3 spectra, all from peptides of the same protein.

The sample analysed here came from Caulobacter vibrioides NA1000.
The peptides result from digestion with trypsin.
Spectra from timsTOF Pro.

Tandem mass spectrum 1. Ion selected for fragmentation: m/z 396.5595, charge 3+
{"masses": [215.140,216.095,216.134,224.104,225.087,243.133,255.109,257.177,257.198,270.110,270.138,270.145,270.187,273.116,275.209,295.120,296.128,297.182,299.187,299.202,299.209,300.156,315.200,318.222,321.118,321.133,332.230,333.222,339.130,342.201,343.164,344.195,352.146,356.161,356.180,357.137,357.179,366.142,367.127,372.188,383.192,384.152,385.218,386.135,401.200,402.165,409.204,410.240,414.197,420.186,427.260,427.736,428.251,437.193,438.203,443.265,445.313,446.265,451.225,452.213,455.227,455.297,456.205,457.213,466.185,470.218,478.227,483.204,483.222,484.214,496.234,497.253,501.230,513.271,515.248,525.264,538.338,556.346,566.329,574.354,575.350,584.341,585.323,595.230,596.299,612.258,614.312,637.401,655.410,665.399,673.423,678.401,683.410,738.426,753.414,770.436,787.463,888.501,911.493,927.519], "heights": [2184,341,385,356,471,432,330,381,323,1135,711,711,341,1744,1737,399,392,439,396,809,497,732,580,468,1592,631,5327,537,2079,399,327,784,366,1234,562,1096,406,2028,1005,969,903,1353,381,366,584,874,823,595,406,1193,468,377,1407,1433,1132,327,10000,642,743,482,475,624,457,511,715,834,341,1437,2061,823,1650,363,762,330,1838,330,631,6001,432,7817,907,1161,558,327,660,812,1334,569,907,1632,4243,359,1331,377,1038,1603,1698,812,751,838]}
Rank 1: LEGTNVELGKK (confidence 99%)
Fragment annotation: 215.140 (a2) | 243.133 (b2) | 255.109 (internal-GTN-H2O) | 257.198 (y2-H2O) | 273.116 (internal-GTN) | 275.209 (y2) | 299.209 (internal-LGK) | 300.156 (b3) | 315.200 (y3-NH3) | 332.230 (y3) | 342.201 (internal-VEL) | 372.188 (internal-GTNV) | 383.192 (b4-H2O) | 401.200 (b4) | 428.251 (internal-ELGK) | 445.313 (y4) | 515.248 (b5) | 556.346 (y5-H2O) | 574.354 (y5) | 596.299 (b6-H2O) | 614.312 (b6) | 655.410 (y6-H2O) | 673.423 (y6) | 770.436 (y7-NH3) | 787.463 (y7) | 888.501 (y8) | 927.519 (y9-H2O)

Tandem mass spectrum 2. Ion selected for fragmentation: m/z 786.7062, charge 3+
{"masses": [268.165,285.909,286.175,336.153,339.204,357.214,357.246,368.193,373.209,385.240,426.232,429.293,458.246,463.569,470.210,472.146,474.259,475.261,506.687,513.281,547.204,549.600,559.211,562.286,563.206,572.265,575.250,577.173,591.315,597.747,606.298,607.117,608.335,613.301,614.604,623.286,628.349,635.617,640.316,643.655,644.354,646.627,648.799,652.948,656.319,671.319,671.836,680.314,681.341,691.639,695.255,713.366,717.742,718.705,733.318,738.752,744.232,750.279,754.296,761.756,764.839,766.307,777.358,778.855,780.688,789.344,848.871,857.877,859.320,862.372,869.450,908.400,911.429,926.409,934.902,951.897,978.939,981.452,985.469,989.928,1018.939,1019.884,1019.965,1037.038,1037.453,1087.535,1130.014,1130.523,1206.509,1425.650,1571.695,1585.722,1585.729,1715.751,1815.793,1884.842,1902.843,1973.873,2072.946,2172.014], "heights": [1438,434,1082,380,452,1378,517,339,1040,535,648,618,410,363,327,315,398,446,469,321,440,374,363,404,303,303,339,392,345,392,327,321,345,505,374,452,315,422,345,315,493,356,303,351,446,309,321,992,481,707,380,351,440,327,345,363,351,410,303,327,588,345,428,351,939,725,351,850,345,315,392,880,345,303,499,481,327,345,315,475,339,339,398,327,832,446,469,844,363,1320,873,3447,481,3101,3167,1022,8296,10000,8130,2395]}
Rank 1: VSVVASTEGGMDIEDVAHSTPEK (confidence 99%)
Fragment annotation: 268.165 (b3-H2O) | 286.175 (b3) | 357.246 (a4) | 373.209 (y3) | 385.240 (b4) | 474.259 (y4) | 613.301 (y11(2+)) | 644.354 (b7) | 764.839 (y14(2+)) | 780.688 (p-H2O(3+)) | 848.871 (y16-H2O(2+)) | 857.877 (y16(2+)) | 869.450 (b10-H2O) | 908.400 (y17(2+)) | 978.939 (y19-NH3(2+)) | 1130.014 (y22(2+)) | 1130.523 (y22(2+)+i) | 1571.695 (b16-H2O) | 1585.722 (y15) | 1815.793 (y17) | 1884.842 (b19) | 1902.843 (y18) | 1973.873 (y19) | 2072.946 (y20) | 2172.014 (y21)

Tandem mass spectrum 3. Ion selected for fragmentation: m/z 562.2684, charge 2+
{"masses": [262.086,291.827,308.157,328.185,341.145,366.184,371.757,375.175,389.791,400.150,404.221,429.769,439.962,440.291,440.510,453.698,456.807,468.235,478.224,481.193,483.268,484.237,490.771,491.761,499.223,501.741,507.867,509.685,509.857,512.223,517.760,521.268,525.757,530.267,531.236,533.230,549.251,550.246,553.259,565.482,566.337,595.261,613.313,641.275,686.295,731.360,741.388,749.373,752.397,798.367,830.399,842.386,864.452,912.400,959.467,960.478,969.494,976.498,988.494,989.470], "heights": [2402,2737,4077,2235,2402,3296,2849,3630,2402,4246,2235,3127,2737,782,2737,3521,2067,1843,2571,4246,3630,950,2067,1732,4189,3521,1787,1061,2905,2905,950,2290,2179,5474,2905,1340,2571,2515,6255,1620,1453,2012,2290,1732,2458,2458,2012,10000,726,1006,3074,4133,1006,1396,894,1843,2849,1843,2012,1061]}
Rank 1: M(+15.99)NIHEHQAK (confidence 99%)
Fragment annotation: 262.086 (b2) | 366.184 (y6-H2O(2+)) | 375.175 (b3) | 453.698 (b7(2+)) | 483.268 (y4) | 484.237 (a4) | 512.223 (b4) | 553.259 (p-H2O(2+)) | 641.275 (b5) | 731.360 (y6-H2O) | 749.373 (y6) | 959.467 (y8-NH3) | 976.498 (y8)

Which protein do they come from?
Succinate--CoA ligase [ADP-forming] subunit beta (sucC, B8GYZ1).

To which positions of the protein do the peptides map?
MNIHEHQAK (1-9), VSVVASTEGGMDIEDVAHSTPEK (131-153), LEGTNVELGKK (359-369).

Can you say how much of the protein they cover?
In residues: 43 of 399, or 11%.